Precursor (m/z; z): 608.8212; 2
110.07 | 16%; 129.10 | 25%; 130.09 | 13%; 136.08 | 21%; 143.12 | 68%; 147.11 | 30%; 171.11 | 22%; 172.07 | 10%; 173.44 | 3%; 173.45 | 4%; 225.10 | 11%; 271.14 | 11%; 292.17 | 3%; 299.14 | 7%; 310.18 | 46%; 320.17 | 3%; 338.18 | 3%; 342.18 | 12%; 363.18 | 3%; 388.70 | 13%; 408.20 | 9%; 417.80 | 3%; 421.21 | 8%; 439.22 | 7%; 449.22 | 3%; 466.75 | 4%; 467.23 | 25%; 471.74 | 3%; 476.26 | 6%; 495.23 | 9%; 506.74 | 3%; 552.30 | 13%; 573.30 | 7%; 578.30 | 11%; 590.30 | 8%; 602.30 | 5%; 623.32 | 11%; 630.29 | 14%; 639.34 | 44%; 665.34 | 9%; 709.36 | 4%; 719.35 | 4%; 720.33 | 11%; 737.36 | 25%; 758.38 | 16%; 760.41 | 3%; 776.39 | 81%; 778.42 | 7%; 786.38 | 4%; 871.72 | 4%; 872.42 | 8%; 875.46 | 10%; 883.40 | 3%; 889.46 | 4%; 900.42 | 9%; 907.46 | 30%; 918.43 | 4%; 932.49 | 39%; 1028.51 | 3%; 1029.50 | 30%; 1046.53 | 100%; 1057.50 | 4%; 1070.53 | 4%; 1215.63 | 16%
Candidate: AVNGVHSLEYK [0.99]
Monoisotopic mass: 1215.6248 Da; Intensity explained: 81%; Bonds covered: 10 of 10; Protein match: Galectin-8 (LGALS8, O00214); Protein's organism: Homo sapiens
Fragment matches:
110.07 | 16% = imm. H; 129.10 | 25% = y(1)-18; 130.09 | 13% = y(1)-17; 136.08 | 21% = imm. Y; 143.12 | 68% = a(2); 147.11 | 30% = y(1); 171.11 | 22% = b(2); 172.07 | 10% = NG internal; 173.44 | 3% = ?; 173.45 | 4% = ?; 225.10 | 11% = HS internal; 271.14 | 11% = VNG internal; 292.17 | 3% = y(2)-18; 299.14 | 7% = ?; 310.18 | 46% = y(2); 320.17 | 3% = y(5)^2+; 338.18 | 3% = HSL internal; 342.18 | 12% = b(4); 363.18 | 3% = ?; 388.70 | 13% = y(6)^2+; 408.20 | 9% = NGVH internal; 417.80 | 3% = ?; 421.21 | 8% = y(3)-18; 439.22 | 7% = y(3); 449.22 | 3% = ?; 466.75 | 4% = y(8)^2+; 467.23 | 25% = HSLE internal; 471.74 | 3% = ?; 476.26 | 6% = ?; 495.23 | 9% = ?; 506.74 | 3% = ?; 552.30 | 13% = y(4); 573.30 | 7% = y(10)^2+; 578.30 | 11% = b(6); 590.30 | 8% = ?; 602.30 | 5% = ?; 623.32 | 11% = ?; 630.29 | 14% = ?; 639.34 | 44% = y(5); 665.34 | 9% = b(7); 709.36 | 4% = ?; 719.35 | 4% = ?; 720.33 | 11% = ?; 737.36 | 25% = ?; 758.38 | 16% = y(6)-18; 760.41 | 3% = b(8)-18; 776.39 | 81% = y(6); 778.42 | 7% = b(8); 786.38 | 4% = ?; 871.72 | 4% = ?; 872.42 | 8% = ?; 875.46 | 10% = y(7); 883.40 | 3% = ?; 889.46 | 4% = b(9)-18; 900.42 | 9% = ?; 907.46 | 30% = b(9); 918.43 | 4% = ?; 932.49 | 39% = y(8); 1028.51 | 3% = y(9)-18; 1029.50 | 30% = y(9)-17; 1046.53 | 100% = y(9); 1057.50 | 4% = ?; 1070.53 | 4% = b(10); 1215.63 | 16% = ?

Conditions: Source organism: Homo sapiens. Enzyme field: none; sample not digested. The peptides were measured on Orbitrap Fusion.